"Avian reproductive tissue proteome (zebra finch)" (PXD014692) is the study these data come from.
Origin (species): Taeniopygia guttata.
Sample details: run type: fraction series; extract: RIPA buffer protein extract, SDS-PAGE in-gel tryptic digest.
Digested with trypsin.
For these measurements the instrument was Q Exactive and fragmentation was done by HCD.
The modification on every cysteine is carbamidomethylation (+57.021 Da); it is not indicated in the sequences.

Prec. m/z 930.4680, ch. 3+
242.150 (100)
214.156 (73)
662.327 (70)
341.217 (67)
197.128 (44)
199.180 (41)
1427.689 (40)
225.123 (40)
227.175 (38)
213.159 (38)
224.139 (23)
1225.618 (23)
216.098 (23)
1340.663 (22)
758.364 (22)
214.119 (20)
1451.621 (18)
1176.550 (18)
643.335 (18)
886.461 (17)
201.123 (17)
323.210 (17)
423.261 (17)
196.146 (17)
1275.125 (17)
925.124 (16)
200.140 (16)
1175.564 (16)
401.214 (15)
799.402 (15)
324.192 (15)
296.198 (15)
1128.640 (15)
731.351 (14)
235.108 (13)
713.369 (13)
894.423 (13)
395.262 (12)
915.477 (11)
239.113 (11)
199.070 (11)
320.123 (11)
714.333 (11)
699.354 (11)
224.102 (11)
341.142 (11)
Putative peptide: QLVVLDEEHEGISPDELKDELPER (confidence 90%)
Modified residues: none
Chemical formula: C120H193N31O45
Monoisotopic mass: 2788.3767 Da
Error: +2.0 ppm
Cleavages seen: 10 of 23
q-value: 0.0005
Species: Taeniopygia guttata
Precursor neutral mass: 2788.382 Da
Residues whose order the peaks leave open: Q1-L2, L5-E10, G11-I12, P14-L17, E20-L21, P22-R24
Matched peaks:
401.214  y(3)
643.335  y(5)
758.364  y(6)
886.461  y(7)
1340.663  y(11)
1427.689  y(12)
799.402  y(14)++
1175.564  y(20)++
242.150  b(2)
341.217  b(3)
1225.618  y(10)-H2O
662.327  y(11)-NH3++
224.139  b(2)-H2O
225.123  b(2)-NH3
323.210  b(3)-H2O
324.192  b(3)-NH3
423.261  b(4)-NH3
214.156  a(2)
201.123  int(IS)
213.159  int(LV)